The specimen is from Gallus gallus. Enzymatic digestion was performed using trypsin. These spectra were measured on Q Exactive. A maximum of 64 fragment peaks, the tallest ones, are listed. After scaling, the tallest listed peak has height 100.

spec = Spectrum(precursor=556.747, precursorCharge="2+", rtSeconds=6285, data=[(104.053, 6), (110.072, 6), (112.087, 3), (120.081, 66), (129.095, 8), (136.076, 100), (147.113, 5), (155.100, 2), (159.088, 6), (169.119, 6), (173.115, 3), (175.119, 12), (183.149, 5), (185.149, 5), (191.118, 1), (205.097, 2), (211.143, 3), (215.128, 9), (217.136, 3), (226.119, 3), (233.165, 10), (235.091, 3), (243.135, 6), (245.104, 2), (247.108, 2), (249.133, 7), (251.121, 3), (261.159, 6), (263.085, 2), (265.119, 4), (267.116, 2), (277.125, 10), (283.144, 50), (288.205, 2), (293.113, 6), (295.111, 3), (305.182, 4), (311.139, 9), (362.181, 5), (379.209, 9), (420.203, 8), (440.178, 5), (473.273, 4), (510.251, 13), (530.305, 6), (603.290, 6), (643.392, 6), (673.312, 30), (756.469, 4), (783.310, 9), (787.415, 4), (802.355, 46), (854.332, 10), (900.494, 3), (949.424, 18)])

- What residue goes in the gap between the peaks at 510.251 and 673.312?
  A gap of 163.061 fits tyrosine (Y), residue mass 163.063.

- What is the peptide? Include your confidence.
  YFEYMFGR
Match confidence: 0.99

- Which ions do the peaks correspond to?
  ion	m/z
immonium Y	136.076
immonium F	120.081
a2	283.144
y6	802.355
y5	673.312
y7	949.424
y4	510.251
y1	175.119
b2	311.139
y3	379.209
immonium M	104.053
internal EY	293.113
b3	440.178
y3-NH3	362.181
internal EY-CO	265.119
immonium R-NH3	112.087
internal YM	295.111
internal YM-CO	267.116
internal FG	205.097

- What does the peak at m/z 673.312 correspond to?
  The m/z 673.312 peak is y5, meaning the last 5 residues (YMFGR), charge 1+.

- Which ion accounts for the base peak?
  The ion at m/z 136.076 is immonium Y, corresponding to the immonium ion of tyrosine.

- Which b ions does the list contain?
  b2 and b3.

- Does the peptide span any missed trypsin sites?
  No missed sites.